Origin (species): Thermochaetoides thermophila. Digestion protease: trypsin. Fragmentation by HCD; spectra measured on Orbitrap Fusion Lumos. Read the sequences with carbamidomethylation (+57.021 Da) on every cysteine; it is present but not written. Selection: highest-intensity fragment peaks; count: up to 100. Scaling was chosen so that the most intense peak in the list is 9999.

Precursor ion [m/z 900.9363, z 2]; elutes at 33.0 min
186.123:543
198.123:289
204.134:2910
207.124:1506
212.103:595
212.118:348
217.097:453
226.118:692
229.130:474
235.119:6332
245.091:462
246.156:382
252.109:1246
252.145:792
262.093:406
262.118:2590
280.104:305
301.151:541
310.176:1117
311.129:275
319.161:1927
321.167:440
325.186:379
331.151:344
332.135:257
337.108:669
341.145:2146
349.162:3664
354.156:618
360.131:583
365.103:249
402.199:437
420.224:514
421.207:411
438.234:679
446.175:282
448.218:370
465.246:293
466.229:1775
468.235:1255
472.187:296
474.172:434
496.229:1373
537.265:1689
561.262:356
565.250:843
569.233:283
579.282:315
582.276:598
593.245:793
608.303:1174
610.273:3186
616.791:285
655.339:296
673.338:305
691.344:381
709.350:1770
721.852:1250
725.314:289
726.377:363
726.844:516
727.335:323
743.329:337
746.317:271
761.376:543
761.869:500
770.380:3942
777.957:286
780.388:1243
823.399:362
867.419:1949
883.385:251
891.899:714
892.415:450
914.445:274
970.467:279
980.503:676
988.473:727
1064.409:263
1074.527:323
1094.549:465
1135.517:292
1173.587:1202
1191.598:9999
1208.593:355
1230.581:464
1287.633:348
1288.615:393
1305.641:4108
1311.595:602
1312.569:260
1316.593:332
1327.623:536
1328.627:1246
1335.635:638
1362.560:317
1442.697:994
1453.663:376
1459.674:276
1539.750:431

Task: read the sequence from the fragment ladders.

Taking the precursor at m/z 900.9363 with its charge of 2+, we get a neutral mass of 1799.858 Da.

y ions in order from the C-terminus, measured from water plus a proton (19.018):
y2 204.134: +185.116 = tentatively G + K, order unknown
y3 319.161: +115.027 = D
y4 466.229: +147.068 = F
y5 537.265: +71.036 = A
y6 608.303: +71.038 = A
y7 709.350: +101.047 = T
y8 780.388: +71.038 = A
y9 867.419: +87.031 = S
y10 980.503: +113.084 = L/I
y11 1094.549: +114.046 = N
y12 1191.598: +97.049 = P
y13 1305.641: +114.043 = N
y14 1442.697: +137.056 = H
y15 1539.750: +97.053 = P
MH+ - last y ion: 261.12 = tentatively F + N, order unknown

For the b series, read from the N-terminus and start from a proton (1.007):
b2 262.118: +261.111 = tentatively F + N, order unknown
b4 496.229: +234.111 = tentatively A + Y, or F + S, or H + P, order unknown
b5 610.273: +114.044 = N
b? 1335.635: +725.362 = a gap of unknown composition

These steps get as far as {261.111}PHNPNLSATAAFD{185.116}, leaving the gaps open. Each L may be isoleucine.

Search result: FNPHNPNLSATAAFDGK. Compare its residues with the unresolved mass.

261.111: FN, 261.111 by calculation
185.116: GK, 185.116 by calculation
Total: 1799.859 Da calculated, 1799.858 Da from the precursor.

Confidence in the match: 0.99
Ion assignments:
mz,ion
186.12,y2-H2O
204.13,y2
207.12,PH-CO internal
212.10,NP internal
235.12,PH internal
245.09,b2-NH3
252.11,HN internal
262.12,b2
301.15,y3-H2O
319.16,y3
325.19,PNL internal
349.16,NPH internal
448.22,y4-H2O
466.23,y4
468.24,a4
496.23,b4
537.27,y5
582.28,a5
593.25,b5-NH3
608.30,y6
610.27,b5
673.34,PHNPNL internal
691.34,y7-H2O
709.35,y7
721.85,y14++
761.38,y15-H2O++
761.87,y15-NH3++
770.38,y15++
780.39,y8
867.42,y9
892.42,p-NH3++
980.50,y10
1094.55,y11
1173.59,y12-H2O
1191.60,y12
1287.63,y13-H2O
1288.62,y13-NH3
1305.64,y13
1335.64,b13
1442.70,y14
1539.75,y15